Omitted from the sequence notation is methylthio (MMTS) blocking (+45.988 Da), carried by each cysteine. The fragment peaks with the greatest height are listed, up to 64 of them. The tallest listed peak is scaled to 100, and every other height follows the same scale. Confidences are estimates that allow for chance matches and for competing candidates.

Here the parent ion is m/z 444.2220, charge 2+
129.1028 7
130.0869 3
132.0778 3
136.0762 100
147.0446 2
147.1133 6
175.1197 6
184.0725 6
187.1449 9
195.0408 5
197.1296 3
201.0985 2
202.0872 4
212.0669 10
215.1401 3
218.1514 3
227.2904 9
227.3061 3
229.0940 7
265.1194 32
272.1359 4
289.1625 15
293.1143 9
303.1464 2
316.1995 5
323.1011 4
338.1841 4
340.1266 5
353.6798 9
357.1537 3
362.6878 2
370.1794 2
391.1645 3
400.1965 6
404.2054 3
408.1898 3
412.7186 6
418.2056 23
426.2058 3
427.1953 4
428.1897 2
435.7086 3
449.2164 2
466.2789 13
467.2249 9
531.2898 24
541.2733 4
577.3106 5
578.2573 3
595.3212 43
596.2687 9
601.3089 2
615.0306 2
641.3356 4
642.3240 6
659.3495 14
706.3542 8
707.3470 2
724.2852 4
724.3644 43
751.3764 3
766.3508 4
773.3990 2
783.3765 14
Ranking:
1) NNQIENR, probability 0.99
Modifications: none
Elemental formula: C34H58N14O14
Calculated mass: 886.4257 Da
Precursor mass error: +4.2 ppm
Cleavages seen: 6 of 6
Observed mass: 886.429 Da
Explained peaks: 531.2898 is y4 | 418.2056 is y3 | 289.1625 is y2 | 659.3495 is y5 | 212.0669 is b2-17 | 229.0940 is b2 | 175.1197 is y1 | 400.1965 is y3-18 | 642.3240 is y5-17 | 340.1266 is b3-17 | 641.3356 is y5-18 | 272.1359 is y2-17 | 357.1537 is b3 | 435.7086 is p-17^2 | 773.3990 is y6 | 201.0985 is a2

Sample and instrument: The specimen is from Arabidopsis thaliana. Sample details: strain: Col-0; material: seedlings, 7-day-old; extract: streptavidin pull-down of biotinylated proteins, on-bead trypsin digest. Protein digestion was performed with trypsin. Instrument: Orbitrap Exploris 480 (fragmentation by HCD).